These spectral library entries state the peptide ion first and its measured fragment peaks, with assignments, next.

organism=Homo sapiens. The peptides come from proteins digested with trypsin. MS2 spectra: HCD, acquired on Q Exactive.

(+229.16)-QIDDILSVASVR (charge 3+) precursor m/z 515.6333
[120.081,3]|[143.081,1]
[158.093,6] = y(1)-NH3|[159.076,1] = AS internal
[159.092,2]|[159.113,13] = SV-CO internal
[171.113,1] = VA internal|[173.128,1] = LS-CO internal
[173.150,2]|[175.119,18] = y(1)
[183.113,1] = LS-H2O internal|[187.108,8] = SV internal
[201.124,5] = LS internal|[211.144,5]
[230.170,22] = intact tag|[231.061,1] = DD internal
[232.075,2]|[232.140,2]
[240.134,4] = SVA-H2O internal|[248.181,18]
[257.161,5] = y(2)-NH3|[258.145,4] = SVA internal
[274.187,2] = y(2)|[315.259,3]
[327.167,2]|[330.234,5] = a(1)
[343.254,7]|[344.194,5] = y(3)-NH3
[358.229,17] = b(1)|[361.219,8] = y(3)
[365.239,3]|[376.277,4]
[415.230,3] = y(4)-NH3|[432.257,26] = y(4)
[440.741,3]|[443.319,1] = a(2)
[450.240,4]|[454.242,1]
[456.339,5]|[471.313,10] = b(2)
[497.284,1]|[497.786,2]
[531.326,11] = y(5)|[543.297,2]
[565.267,1]|[571.366,16]
[586.340,11] = b(3)|[600.345,2] = y(6)-H2O
[611.826,2]|[618.357,37] = y(6)
[629.384,4]|[700.367,4]
[701.367,100] = b(4)|[713.433,2] = y(7)-H2O
[731.443,11] = y(7)|[786.458,4] = a(5)
[814.451,19] = b(5)|[996.564,4] = b(7)-H2O
[1067.534,1]
How sure: 0.99

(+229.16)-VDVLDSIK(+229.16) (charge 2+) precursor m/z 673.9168
[120.081,16]|[136.076,6]
[155.081,2]|[169.061,3]
[175.119,13]|[176.160,10]
[186.087,2]|[187.144,3]
[188.160,7]|[197.129,3]
[229.167,2]|[230.170,100] = intact tag
[230.182,3]|[235.119,5]
[242.149,2]|[248.181,34]
[273.186,7]|[297.119,2]
[301.244,14] = a(1)|[315.259,5]
[329.239,16] = b(1)|[343.254,5]
[345.197,7]|[359.249,3] = y(1)-NH3
[372.280,2]|[376.276,58] = y(1)
[414.292,3]|[432.228,2]
[443.267,2]|[444.266,59] = b(2)
[477.322,3]|[489.361,11] = y(2)
[503.267,15]|[505.319,15]
[507.793,3]|[515.340,3] = a(3)
[542.351,5]|[543.336,13] = b(3)
[576.352,5]|[576.392,48] = y(3)
[616.352,14]|[628.422,2] = a(4)
[634.361,14]|[656.420,12] = b(4)
[689.441,3]|[691.419,16] = y(4)
[745.394,20]|[747.447,7]
[771.444,29] = b(5)|[804.506,12] = y(5)
[828.434,7]|[840.463,5] = b(6)-H2O
[846.439,10]|[858.480,13] = b(6)
[903.573,16] = y(6)|[959.530,2]
[971.570,6] = b(7)|[989.576,3]
[1018.600,10] = y(7)|[1117.664,3]
[1171.692,6]|[1188.710,7]
[1189.701,22]|[1192.716,8]
How sure: 0.99

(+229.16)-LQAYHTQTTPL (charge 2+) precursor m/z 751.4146
[136.076,9] = immonium Y|[171.113,3] = TP-CO internal
[175.119,2]|[185.092,4]
[193.109,4]|[195.077,4]
[199.108,3] = TP internal|[212.103,4] = TQ-H2O internal
[221.103,5] = HT-H2O internal|[229.155,46] = y(2)
[230.114,11] = TQ internal|[230.170,19] = intact tag
[239.114,5] = HT internal|[248.181,3]
[301.129,4] = YH internal|[313.151,7]
[315.259,5] = a(1)|[330.203,4] = y(3)
[343.255,13] = b(1)|[372.270,7]
[399.744,3]|[407.743,19]
[421.740,36] = b(5)^2|[443.318,3] = a(2)
[449.261,14]|[450.251,13]
[458.266,7]|[463.259,38] = b(6)-H2O^2
[471.313,31] = b(2)|[471.772,25]
[472.265,27] = b(6)^2|[480.778,8]
[513.292,5]|[514.280,4]
[514.356,10] = a(3)|[522.296,3]
[527.288,21] = b(7)-H2O^2|[536.293,11] = b(7)^2
[542.351,58] = b(3)|[555.801,3]
[559.377,4]|[563.813,4]
[564.804,4]|[568.807,14]
[577.811,15] = b(8)-H2O^2|[586.819,3] = b(8)^2
[588.803,3]|[597.314,3]
[606.323,3]|[610.324,6]
[619.330,3]|[619.830,4]
[628.334,3] = b(9)-H2O^2|[677.418,18] = a(4)
[704.413,2]|[705.414,100] = b(4)
[814.479,17] = a(5)|[842.473,23] = b(5)
[899.499,4]|[915.527,3] = a(6)
[925.509,4] = b(6)-H2O|[943.522,9] = b(6)
[1071.578,4] = b(7)|[1154.615,3] = b(8)-H2O
How sure: 0.99

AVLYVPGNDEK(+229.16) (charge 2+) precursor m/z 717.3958
[120.081,4]|[136.076,16] = immonium Y
[143.118,12] = a(2)|[155.081,3] = PG internal
[165.425,1]|[171.077,1]
[171.113,40] = b(2)|[173.150,2]
[175.119,4]|[176.160,2]
[190.053,2]|[197.165,2]
[213.160,3] = VL internal|[225.160,7]
[230.170,49] = intact tag|[235.144,3] = YV-CO internal
[239.175,9]|[248.181,21]
[249.160,22] = LY-CO internal|[251.923,1]
[263.139,3] = YV internal|[265.545,2]
[269.125,2] = PGN internal|[270.181,1]
[277.155,21] = LY internal|[284.197,57] = b(3)
[287.192,2]|[289.155,7]
[334.176,12]|[334.622,2]
[338.243,3]|[339.167,2]
[365.237,2]|[376.223,14] = VLY internal
[376.275,33] = y(1)|[389.349,2]
[400.276,2]|[402.239,4]
[404.219,2]|[405.251,3]
[407.703,2]|[419.265,10] = a(4)
[433.297,6]|[444.735,18] = y(6)^2
[447.261,10] = b(4)|[459.740,2]
[505.318,37] = y(2)|[587.302,3]
[591.464,2]|[609.263,2]
[620.346,8] = y(3)|[635.834,2]
[636.880,2]|[657.332,3]
[703.430,3]|[722.396,2]
[734.390,9] = y(4)|[791.409,19] = y(5)
[870.448,3] = y(6)-H2O|[871.433,4] = y(6)-NH3
[888.462,100] = y(6)|[899.429,2]
[987.526,7] = y(7)|[1015.078,2]
How sure: 0.99

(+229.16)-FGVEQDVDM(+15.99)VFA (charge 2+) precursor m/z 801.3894
[120.081,39] = immonium F|[136.076,3]
[171.077,4]|[182.045,14]
[187.108,7] = DV-CO internal|[199.072,5]
[215.103,9] = DV internal|[219.117,6]
[219.149,6] = VF-CO internal|[227.067,3]
[230.170,24] = intact tag|[237.124,14] = y(2)
[240.098,5]|[244.093,10] = QD internal
[246.043,3]|[247.144,3] = VF internal
[248.181,5]|[263.070,34] = DM(+15.99) internal
[284.124,4]|[298.140,3]
[330.130,5] = DVD internal|[331.690,7]
[338.099,3]|[349.244,3] = a(1)
[355.125,8] = EQD-H2O internal|[356.109,5]
[362.139,7] = VDM(+15.99) internal|[367.161,4]
[373.136,3] = EQD internal|[376.276,9]
[377.239,11] = b(1)|[434.261,17] = b(2)
[440.179,3]|[453.231,7]
[505.335,16] = a(3)|[507.319,3]
[516.764,4]|[533.329,62] = b(3)
[551.275,4]|[577.356,4]
[628.330,7]|[634.378,7] = a(4)
[635.359,3]|[637.336,6]
[662.372,53] = b(4)|[679.401,4]
[740.417,3]|[741.418,3]
[757.431,3]|[762.436,4] = a(5)
[790.431,23] = b(5)|[833.472,4]
[869.464,10]|[871.467,3]
[887.448,6] = b(6)-H2O|[888.435,7] = b(6)-NH3
[904.456,3]|[905.458,100] = b(6)
[976.535,7] = a(7)|[1004.525,13] = b(7)
[1101.546,4] = b(8)-H2O|[1119.553,52] = b(8)
[1202.587,11] = b(9)-CH4SO|[1266.584,6] = b(9)
How sure: 0.99

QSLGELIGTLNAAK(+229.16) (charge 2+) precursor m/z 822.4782
[120.081,15]|[136.076,9]
[138.055,5]|[159.092,7]
[170.045,6]|[170.092,6]
[171.076,8]|[171.113,8] = LG internal
[173.129,7] = SL-CO internal|[175.119,12]
[180.077,7]|[187.071,48] = GE internal
[188.103,6] = a(2)|[188.160,5]
[197.128,5]|[198.087,17] = b(2)-H2O
[199.071,6] = b(2)-NH3|[199.181,5]
[201.123,6] = SL internal|[216.098,15] = b(2)
[230.170,73] = intact tag|[242.150,7]
[243.134,9] = EL internal|[248.181,30]
[254.150,12] = IGT-H2O internal|[266.150,10]
[272.160,6] = IGT internal|[273.212,9]
[284.160,6]|[288.203,10]
[293.161,5]|[294.145,15]
[300.155,51] = LGE internal|[311.171,20] = b(3)-H2O
[312.155,19] = b(3)-NH3|[329.182,12] = b(3)
[341.182,5]|[367.233,6]
[368.192,8] = b(4)-H2O|[369.177,28] = b(4)-NH3
[376.276,79] = y(1)|[384.714,6]
[386.203,6] = b(4)|[387.187,10] = SLGE internal
[413.240,9] = LGEL internal|[447.313,54] = y(2)
[470.225,5]|[482.261,6]
[497.236,20] = b(5)-H2O|[498.219,24] = b(5)-NH3
[500.272,5]|[515.246,5] = b(5)
[518.350,43] = y(3)|[610.319,12] = b(6)-H2O
[615.368,7] = y(4)-NH3|[632.393,45] = y(4)
[745.477,31] = y(5)|[846.526,17] = y(6)
[885.537,10] = y(7)-H2O|[886.516,7] = y(7)-NH3
[903.546,100] = y(7)|[1016.630,37] = y(8)
[1129.714,13] = y(9)|[1315.783,7] = y(11)
How sure: 0.99